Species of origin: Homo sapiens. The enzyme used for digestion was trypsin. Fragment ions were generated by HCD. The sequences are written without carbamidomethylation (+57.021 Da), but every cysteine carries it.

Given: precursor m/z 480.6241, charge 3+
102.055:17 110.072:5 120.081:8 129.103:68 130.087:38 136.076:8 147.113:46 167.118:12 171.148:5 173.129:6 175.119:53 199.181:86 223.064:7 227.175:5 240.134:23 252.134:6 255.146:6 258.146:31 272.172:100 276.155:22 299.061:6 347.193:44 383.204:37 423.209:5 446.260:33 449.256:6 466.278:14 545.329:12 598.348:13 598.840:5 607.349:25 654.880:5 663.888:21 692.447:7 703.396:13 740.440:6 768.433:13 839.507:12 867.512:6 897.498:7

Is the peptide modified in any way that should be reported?
No reportable modification.

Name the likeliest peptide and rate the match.
IIEPRKGTVVAEK
Estimated probability: 99%

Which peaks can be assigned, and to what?
y1 (147.11); y2 (276.16); y3 (347.19); y4 (446.26); y5 (545.33); y7 (703.40); y11^2 (607.35); y12^2 (663.89); b2 (227.18); y1-18 (129.10); y1-17 (130.09); y2-18 (258.15); y11-18^2 (598.35); y11-17^2 (598.84); y12-18^2 (654.88); a2 (199.18); internal EPR (383.20); Imm-E (102.06)

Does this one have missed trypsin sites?
2: after R5 and K6.